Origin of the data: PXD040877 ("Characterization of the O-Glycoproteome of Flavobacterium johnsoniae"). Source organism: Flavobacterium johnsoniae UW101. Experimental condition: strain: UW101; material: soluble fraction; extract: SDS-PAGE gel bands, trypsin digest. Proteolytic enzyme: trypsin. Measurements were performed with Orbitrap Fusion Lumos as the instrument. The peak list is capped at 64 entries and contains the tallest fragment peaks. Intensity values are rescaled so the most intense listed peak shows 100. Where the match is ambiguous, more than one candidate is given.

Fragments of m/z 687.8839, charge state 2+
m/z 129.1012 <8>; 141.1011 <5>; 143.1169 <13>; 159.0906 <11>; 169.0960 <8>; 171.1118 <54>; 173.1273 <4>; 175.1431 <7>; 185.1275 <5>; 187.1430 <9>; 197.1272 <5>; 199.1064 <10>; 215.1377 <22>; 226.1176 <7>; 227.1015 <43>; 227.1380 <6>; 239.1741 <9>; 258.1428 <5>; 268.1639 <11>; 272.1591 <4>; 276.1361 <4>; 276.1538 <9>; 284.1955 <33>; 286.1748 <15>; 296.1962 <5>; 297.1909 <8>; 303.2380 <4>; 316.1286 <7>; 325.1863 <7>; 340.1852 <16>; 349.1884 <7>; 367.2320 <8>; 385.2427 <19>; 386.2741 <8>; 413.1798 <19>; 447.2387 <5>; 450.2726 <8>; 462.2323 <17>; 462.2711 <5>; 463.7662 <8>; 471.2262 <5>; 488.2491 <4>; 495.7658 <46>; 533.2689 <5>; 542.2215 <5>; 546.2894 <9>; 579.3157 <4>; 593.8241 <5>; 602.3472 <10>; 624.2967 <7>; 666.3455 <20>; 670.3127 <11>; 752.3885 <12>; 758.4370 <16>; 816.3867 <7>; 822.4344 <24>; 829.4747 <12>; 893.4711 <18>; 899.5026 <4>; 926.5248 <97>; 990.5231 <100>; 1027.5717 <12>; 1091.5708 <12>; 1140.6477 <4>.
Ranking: {"VALTPAGVSEM[+15.9949]K[+28.0313]K": "80%", "VALTPAGVSEM[+15.9949]KK[+28.0313]": "10%"}
The peaks do not settle the modification site.
Species: Flavobacterium johnsoniae | Neutral mass: 1373.753 Da
Assigned peaks, assuming the first: y1-H2O (129.1012), PA-CO internal (141.1011), a2 (143.1169), PA internal (169.0960), b2 (171.1118), AL internal (185.1275), LT-CO internal (187.1430), LT-H2O internal (197.1272), TP internal (199.1064), LT internal (215.1377), PAG internal (226.1176), ALT-H2O internal (268.1639), b3 (284.1955), ALT internal (286.1748), y2 (303.2380), PAGV internal (325.1863), b4-H2O (367.2320), b4 (385.2427), y3-CH4SO (386.2741), y8++ (447.2387), y3 (450.2726), y9-CH4SO++ (463.7662), y9++ (495.7658), y10++ (546.2894), y4 (579.3157), y11-H2O++ (593.8241), y5-CH4SO (602.3472), y5 (666.3455), y7-CH4SO (758.4370), y7 (822.4344), y8-CH4SO (829.4747), y8 (893.4711), y9-CH4SO (926.5248), y9 (990.5231), y10-CH4SO (1027.5717), y10 (1091.5708)